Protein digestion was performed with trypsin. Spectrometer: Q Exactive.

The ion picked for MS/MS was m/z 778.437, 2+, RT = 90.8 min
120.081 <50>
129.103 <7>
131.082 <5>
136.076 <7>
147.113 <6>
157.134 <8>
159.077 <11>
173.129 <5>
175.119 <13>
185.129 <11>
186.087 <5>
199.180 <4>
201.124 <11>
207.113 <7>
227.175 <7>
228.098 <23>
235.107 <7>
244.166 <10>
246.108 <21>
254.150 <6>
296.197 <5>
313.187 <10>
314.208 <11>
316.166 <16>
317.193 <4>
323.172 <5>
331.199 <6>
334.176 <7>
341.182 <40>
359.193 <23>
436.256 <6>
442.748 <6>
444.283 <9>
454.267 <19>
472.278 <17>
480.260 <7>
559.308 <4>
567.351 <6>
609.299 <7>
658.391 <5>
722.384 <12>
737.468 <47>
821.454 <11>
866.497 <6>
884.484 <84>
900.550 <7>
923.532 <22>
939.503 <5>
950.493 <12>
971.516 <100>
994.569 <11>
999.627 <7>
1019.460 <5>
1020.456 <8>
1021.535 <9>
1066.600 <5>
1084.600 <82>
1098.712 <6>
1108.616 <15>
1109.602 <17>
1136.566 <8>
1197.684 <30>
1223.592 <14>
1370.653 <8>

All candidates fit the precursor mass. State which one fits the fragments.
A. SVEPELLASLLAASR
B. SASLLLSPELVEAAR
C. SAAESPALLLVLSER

Answer B: SASLLLSPELVEAAR.

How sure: 0.99
Fragment annotation:
a2+	131.082
b2+	159.077
SL-CO internal	173.129
y1+	175.119
LL-CO internal	199.180
SL internal	201.124
LL internal	227.175
b3-H2O+	228.098
b3+	246.108
SLL-H2O internal	296.197
SLL internal	314.208
y3+	317.193
a4+	331.199
b4-H2O+	341.182
b4+	359.193
y8++	442.748
a5+	444.283
b5-H2O+	454.267
b5+	472.278
b6-H2O+	567.351
y6+	658.391
y8+	884.484
y9+	971.516
y10-H2O+	1066.600
y10+	1084.600
y11+	1197.684
Probably co-isolated: VAFTDAEVIEGFTR, charge 2, m/z 777.89; its peaks: y4+ 480.260, y5+ 609.299, y6+ 722.384, y7+ 821.454, y8+ 950.493, y9+ 1021.535, y10+ 1136.566